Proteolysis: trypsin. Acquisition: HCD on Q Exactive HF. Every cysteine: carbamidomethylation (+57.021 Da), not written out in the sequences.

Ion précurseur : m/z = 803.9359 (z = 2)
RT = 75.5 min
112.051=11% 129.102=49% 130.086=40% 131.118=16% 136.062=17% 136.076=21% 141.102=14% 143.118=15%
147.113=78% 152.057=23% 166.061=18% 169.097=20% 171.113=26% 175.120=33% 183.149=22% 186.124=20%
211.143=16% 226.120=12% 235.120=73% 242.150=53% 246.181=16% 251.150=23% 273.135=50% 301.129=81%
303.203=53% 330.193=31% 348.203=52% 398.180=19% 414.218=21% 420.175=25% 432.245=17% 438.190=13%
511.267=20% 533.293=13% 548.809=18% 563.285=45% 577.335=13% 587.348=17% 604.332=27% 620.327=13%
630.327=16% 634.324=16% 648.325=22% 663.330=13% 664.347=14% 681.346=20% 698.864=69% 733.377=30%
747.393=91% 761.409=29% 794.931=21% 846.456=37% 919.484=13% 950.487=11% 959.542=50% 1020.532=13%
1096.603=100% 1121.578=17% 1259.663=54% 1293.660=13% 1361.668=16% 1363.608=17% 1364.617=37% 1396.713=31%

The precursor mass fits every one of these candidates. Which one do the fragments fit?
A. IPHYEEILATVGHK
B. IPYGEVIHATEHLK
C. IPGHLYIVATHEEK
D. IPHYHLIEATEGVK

D, namely IPHYHLIEATEGVK. b and y ions that find a matching peak: 11 for A, 5 for B, 5 for C and 21 for D.

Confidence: 0.99
Matched peaks: y1-H2O = 129.10; y1-NH3 = 130.09; imm Y = 136.08; y1 = 147.11; a2 = 183.15; b2 = 211.14; internal PH = 235.12; y2 = 246.18; internal HL = 251.15; internal HY-CO = 273.14; internal HY = 301.13; y3 = 303.20; b3-H2O = 330.19; b3 = 348.20; internal PHY = 398.18; y4 = 432.25; internal HYH = 438.19; b4 = 511.27; y5 = 533.29; y10^2 = 548.81; y6 = 604.33; a5 = 620.33; b5 = 648.33; b12^2 = 681.35; y12^2 = 698.86; y7 = 733.38; y13^2 = 747.39; b6 = 761.41; precursor-H2O^2 = 794.93; y8 = 846.46; y9 = 959.54; y10 = 1096.60; y11 = 1259.66; y12 = 1396.71